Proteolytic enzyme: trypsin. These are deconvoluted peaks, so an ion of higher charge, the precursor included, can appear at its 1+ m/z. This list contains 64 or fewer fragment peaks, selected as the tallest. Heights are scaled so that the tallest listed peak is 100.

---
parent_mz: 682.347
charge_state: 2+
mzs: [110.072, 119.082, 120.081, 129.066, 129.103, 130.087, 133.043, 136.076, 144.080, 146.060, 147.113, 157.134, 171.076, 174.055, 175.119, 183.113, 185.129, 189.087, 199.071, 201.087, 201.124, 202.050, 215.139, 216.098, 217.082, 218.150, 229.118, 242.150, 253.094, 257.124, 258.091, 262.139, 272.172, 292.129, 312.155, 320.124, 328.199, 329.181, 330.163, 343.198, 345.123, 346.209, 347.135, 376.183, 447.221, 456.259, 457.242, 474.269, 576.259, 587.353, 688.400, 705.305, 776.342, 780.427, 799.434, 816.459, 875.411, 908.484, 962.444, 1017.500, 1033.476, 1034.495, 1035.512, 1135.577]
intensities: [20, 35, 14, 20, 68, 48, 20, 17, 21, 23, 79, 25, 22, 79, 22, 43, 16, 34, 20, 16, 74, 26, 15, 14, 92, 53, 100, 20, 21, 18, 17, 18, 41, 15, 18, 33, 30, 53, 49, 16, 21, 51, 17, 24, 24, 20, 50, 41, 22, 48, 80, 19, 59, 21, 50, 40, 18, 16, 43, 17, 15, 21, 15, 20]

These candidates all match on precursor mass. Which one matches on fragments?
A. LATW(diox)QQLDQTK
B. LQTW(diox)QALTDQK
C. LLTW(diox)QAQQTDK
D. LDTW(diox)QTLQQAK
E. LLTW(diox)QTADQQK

D = LDTW(diox)QTLQQAK. The number of matched b and y ions is 2 for A, 3 for B, 2 for C, 10 for D and 1 for E.

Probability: 90%
Labelled peaks:
y1-H2O	129.103
y1-NH3	130.087
y1	147.113
int DT-CO	189.087
int DT-H2O	199.071
a2	201.124
int TL	215.139
int DT	217.082
y2	218.150
b2	229.118
int LQ	242.150
int QQ	257.124
int TW(diox)-CO	292.129
b3-H2O	312.155
int TW(diox)	320.124
y3-H2O	328.199
y3-NH3	329.181
b3	330.163
int QTL	343.198
y3	346.209
int W(diox)Q	347.135
y4-H2O	456.259
y4-NH3	457.242
y4	474.269
y5	587.353
y6	688.400
y7-NH3	799.434
y7	816.459
y8-NH3	1017.500
y9	1135.577